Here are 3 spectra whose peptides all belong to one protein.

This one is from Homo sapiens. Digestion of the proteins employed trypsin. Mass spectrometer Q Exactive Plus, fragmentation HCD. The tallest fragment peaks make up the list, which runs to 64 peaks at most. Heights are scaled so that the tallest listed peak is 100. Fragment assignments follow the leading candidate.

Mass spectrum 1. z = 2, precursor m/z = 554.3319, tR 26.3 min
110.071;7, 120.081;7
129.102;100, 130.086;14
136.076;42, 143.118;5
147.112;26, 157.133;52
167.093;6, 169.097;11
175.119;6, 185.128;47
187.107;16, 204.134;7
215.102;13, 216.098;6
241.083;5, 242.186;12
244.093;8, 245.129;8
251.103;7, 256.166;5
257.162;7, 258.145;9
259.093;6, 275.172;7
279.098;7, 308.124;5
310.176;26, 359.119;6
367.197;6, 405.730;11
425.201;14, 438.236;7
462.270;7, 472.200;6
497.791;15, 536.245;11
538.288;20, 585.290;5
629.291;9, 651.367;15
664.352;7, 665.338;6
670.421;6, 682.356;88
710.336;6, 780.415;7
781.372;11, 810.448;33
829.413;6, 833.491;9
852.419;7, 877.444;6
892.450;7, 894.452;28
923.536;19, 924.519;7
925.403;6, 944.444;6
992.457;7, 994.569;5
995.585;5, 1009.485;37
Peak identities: 147.112 = y1 +K; 275.172 = y2 +Q; 438.236 = y3 +Y; 682.356 = y5 +PF; 810.448 = y6 +K; 405.730 = y6^2; 923.536 = y7 +I; 462.270 = y7^2; 994.569 = y8 +A; 497.791 = y8^2; 185.128 = b2 +LA; 670.421 = b6; 833.491 = b7 +Y; 129.102 = y1-H2O; 130.086 = y1-NH3; 257.162 = y2-H2O; 258.145 = y2-NH3; 665.338 = y5-NH3; 157.133 = a2; 242.186 = internal IK; 245.129 = internal PF; 120.081 = immonium F; 136.076 = immonium Y
Plausible peptides:
1. LAIKPFYQK	99%

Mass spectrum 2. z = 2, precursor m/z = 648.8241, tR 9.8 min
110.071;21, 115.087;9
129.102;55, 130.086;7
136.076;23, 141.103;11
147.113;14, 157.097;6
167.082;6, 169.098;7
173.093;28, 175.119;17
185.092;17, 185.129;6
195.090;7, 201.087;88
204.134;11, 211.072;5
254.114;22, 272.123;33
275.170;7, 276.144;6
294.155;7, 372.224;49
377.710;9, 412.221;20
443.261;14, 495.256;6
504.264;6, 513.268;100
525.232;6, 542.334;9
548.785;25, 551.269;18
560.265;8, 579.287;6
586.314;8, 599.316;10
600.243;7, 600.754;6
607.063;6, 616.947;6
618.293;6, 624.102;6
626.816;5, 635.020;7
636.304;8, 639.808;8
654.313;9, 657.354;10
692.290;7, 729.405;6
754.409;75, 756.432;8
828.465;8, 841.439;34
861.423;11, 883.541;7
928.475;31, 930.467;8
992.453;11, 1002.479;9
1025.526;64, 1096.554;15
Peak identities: 147.113 = y1 +K; 204.134 = y2 +G; 275.170 = y3 +A; 372.224 = y4 +P; 443.261 = y5 +A; 542.334 = y6 +V; 657.354 = y7 +D; 754.409 = y8 +P; 377.710 = y8^2; 841.439 = y9 +S; 928.475 = y10 +S; 1025.526 = y11 +P; 513.268 = y11^2; 1096.554 = y12 +A; 548.785 = y12^2; 201.087 = b2 +AE; 272.123 = b3 +A; 129.102 = y1-H2O; 130.086 = y1-NH3; 412.221 = y9-H2O^2; 504.264 = y11-H2O^2; 254.114 = b3-H2O; 525.232 = b6-H2O; 173.093 = a2; 141.103 = internal AP-CO; 157.097 = internal PS-CO; 167.082 = internal PS-H2O; 169.098 = internal AP; 185.092 = internal PS
Plausible peptides:
1. AEAPSSPDVAPAGK	99%

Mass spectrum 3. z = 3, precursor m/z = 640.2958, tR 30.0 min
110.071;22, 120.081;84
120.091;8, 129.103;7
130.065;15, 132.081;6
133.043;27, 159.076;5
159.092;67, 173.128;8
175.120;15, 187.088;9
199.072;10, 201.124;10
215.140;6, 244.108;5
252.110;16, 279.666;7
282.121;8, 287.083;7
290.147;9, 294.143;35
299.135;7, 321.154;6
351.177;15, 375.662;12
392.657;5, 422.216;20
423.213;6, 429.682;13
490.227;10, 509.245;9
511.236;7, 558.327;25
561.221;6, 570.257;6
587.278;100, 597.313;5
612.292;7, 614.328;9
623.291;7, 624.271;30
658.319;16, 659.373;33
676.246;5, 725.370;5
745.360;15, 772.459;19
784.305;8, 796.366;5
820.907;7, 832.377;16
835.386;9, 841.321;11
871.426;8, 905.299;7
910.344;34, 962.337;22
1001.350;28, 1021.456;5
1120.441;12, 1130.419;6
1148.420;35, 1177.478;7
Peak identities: 175.120 = y1 +R; 290.147 = y2 +D; 490.227 = y4 +AE; 587.278 = y5 +P; 294.143 = y5^2; 658.319 = y6 +A; 745.360 = y7 +S; 832.377 = y8 +S; 1177.478 = y11 +ESE; 201.124 = b2 +VT; 614.328 = b5 +WNL; 871.426 = b7 +QE; 570.257 = y5-NH3; 321.154 = y6-NH3^2; 597.313 = b5-NH3; 725.370 = b6-NH3; 173.128 = a2; 159.092 = immonium W
Plausible peptides:
1. VTWNLQESESSAPAEDR	99%

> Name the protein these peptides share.
PHD and RING finger domain-containing protein 1 (PHRF1, Q9P1Y6).